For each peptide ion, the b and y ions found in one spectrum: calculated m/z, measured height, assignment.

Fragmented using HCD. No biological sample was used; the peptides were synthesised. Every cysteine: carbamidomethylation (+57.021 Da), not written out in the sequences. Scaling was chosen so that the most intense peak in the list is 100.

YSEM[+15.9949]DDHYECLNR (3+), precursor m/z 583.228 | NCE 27
792.806[100] y12²⁺ / 749.290[50] y11²⁺ / 684.769[22] y10²⁺ / 251.103[14] b2 / 611.251[10] y9²⁺ / 691.319[9] y5 / 553.738[8] y8²⁺ / 854.383[7] y6 / 562.277[6] y4 / 496.224[4] y7²⁺
175.119[2] y1 / 289.162[2] y2 / 402.246[2] y3 / 427.695[2] y6²⁺ / 447.650[2] b7²⁺ / 894.293[2] b7 / 991.441[2] y7 / 593.703[1] b9²⁺ / 642.208[1] b5

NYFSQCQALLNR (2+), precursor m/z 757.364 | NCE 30
1089.547[100] y9 / 1236.615[83] y10 / 874.456[61] y7 / 425.182[41] b3 / 402.246[40] y3 / 278.114[38] b2 / 1002.515[32] y8 / 586.367[24] y5 / 175.119[23] y1 / 714.426[22] y6
289.162[20] y2 / 618.811[5] y10²⁺

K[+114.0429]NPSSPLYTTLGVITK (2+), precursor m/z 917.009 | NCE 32
1476.831[100] y14 / 1205.714[71] y11 / 357.188[41] b2 / 832.514[27] y8 / 1292.746[25] y12 / 517.334[22] y5 / 995.577[21] y9 / 248.160[17] y2 / 361.245[17] y3 / 731.466[17] y7
1379.778[16] y13 / 628.305[15] b5 / 147.113[11] y1 / 630.419[10] y6 / 738.919[10] y14²⁺ / 541.273[7] b4 / 1590.874[7] y15 / 603.361[5] y11²⁺ / 1001.505[5] b8 / 1108.661[5] y10
838.442[4] b7 / 1373.706[4] b12 / 460.313[3] y4

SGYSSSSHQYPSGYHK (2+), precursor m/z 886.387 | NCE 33
688.341[100] y6 / 284.172[60] y2 / 921.370[56] b9 / 1084.433[54] b10 / 851.405[47] y7 / 1488.603[23] b14 / 1116.522[22] y9 / 793.311[21] b8 / 814.360[16] y14²⁺ / 979.463[16] y8
1203.554[16] y10 / 308.124[15] b3 / 732.829[15] y13²⁺ / 1290.586[15] y11 / 504.257[12] y4 / 1377.618[12] y12 / 147.113[11] y1 / 591.289[11] y5 / 395.156[9] b4 / 813.334[9] b15²⁺
1464.650[9] y13 / 558.765[8] y9²⁺ / 645.797[8] y11²⁺ / 447.235[6] y3 / 842.871[5] y15²⁺ / 1181.486[5] b11 / 1325.539[5] b13 / 602.281[4] y10²⁺ / 1268.518[4] b12 / 663.273[3] b13²⁺
1625.661[3] b15 / 482.188[2] b5 / 656.252[2] b7

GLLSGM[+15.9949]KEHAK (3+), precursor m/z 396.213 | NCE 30
452.221[100] y8²⁺ / 508.763[73] y9²⁺ / 147.113[42] y1 / 408.705[29] y7²⁺ / 171.113[27] b2 / 218.150[25] y2 / 612.346[15] y5 / 355.209[14] y3 / 484.251[12] y4 / 816.403[11] y7
903.435[10] y8 / 380.195[7] y6²⁺ / 284.197[2] b3 / 759.382[2] y6

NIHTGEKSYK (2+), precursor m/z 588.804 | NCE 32
475.241[100] y8²⁺ / 466.241[91] b4 / 949.474[77] y8 / 812.415[67] y7 / 147.113[48] y1 / 711.367[35] y6 / 365.193[30] b3 / 525.303[16] y4 / 310.176[15] y2 / 228.134[14] b2
531.783[14] y9²⁺ / 652.305[11] b6 / 397.208[10] y3 / 780.400[7] b7

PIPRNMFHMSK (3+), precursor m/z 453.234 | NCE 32
574.279[100] y9²⁺ / 234.145[32] y2 / 365.185[20] y3 / 147.113[15] y1 / 211.144[14] b2 / 630.821[12] y10²⁺ / 502.244[9] y4 / 856.450[8] b7 / 497.258[6] b8²⁺ / 649.313[3] y5
709.381[3] b6 / 894.396[2] y7 / 251.626[1] y4²⁺ / 355.194[1] b6²⁺